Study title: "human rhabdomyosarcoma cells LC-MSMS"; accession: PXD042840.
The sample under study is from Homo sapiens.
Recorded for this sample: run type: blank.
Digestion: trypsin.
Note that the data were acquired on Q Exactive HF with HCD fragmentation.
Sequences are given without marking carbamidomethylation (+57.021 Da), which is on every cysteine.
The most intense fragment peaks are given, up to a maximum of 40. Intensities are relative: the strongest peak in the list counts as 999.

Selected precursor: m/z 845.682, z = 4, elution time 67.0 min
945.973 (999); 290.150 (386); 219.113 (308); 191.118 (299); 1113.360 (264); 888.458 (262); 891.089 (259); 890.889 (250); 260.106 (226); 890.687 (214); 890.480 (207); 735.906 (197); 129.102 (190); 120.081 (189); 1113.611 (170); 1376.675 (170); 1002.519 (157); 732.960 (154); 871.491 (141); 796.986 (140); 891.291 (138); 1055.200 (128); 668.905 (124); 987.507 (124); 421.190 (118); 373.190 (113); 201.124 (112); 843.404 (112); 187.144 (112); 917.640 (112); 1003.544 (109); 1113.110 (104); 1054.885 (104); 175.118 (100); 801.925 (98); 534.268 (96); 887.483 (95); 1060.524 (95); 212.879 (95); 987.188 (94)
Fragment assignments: y1 at 175.118; y14++ at 735.906; y17++ at 888.458; y18++ at 945.973; y19++ at 1002.519; b2 at 219.113; b3 at 290.150; b4 at 421.190; b8 at 890.480; b12 at 1376.675; a2 at 191.118; internal-VT at 201.124; imm. F at 120.081
Best match: AFAMIIDKLEEDIN[Deamidated]SSMTNSTAASRPPVTLR (85%)
Modifications: deamidation on N14; Molecular formula: C144H239N39O50S2; Calculated mass: 3378.6799 Da; Bonds covered: 9 of 30; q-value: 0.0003; Source protein: Poly(rC)-binding protein 1 (PCBP1, Q15365); Location: 71-101; Organism: Homo sapiens; Measured neutral mass: 3378.699 Da; Stretches of unproven order: A1-F2, I5-K8, L9-D12, S15-M17, T18-L30